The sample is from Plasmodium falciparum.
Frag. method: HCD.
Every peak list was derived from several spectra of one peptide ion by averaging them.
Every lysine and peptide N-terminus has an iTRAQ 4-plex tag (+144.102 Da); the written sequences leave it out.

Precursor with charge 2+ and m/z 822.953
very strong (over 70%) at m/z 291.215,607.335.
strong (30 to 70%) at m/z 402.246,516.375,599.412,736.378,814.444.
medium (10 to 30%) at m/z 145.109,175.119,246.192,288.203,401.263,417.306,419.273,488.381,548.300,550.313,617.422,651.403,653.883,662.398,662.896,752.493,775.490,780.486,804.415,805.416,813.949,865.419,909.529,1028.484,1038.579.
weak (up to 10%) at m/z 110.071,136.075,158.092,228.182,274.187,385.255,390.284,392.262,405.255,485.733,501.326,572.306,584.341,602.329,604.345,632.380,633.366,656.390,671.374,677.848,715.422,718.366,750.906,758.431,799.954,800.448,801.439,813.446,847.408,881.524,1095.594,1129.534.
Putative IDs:
1) KVTYEEGMQK [0.99]
Chemical formula: C64[13C]9H121N16[15N]3O21S | Monoisotopic mass: 1643.8918 Da | Backbone bonds with an ion: 9 of 9 | Residues the ladder does not order: none
Marked peaks: 291.215 (y1) | 419.273 (y2) | 550.313 (y3) | 607.335 (y4) | 736.378 (y5) | 865.419 (y6) | 1028.484 (y7) | 1129.534 (y8) | 417.306 (b1) | 516.375 (b2) | 617.422 (b3) | 780.486 (b4) | 909.529 (b5) | 1038.579 (b6) | 1095.594 (b7) | 548.300 (b7++) | 677.848 (b9++) | 274.187 (y1-NH3) | 401.263 (y2-H2O) | 402.246 (y2-NH3) | 718.366 (y5-H2O) | 847.408 (y6-H2O) | 599.412 (b3-H2O) | 488.381 (a2) | 752.493 (a4) | 881.524 (a5) | 813.949 (parent-H2O++) | 814.444 (parent-NH3++) | 136.075 (Y immonium) | 145.109 (tag ion)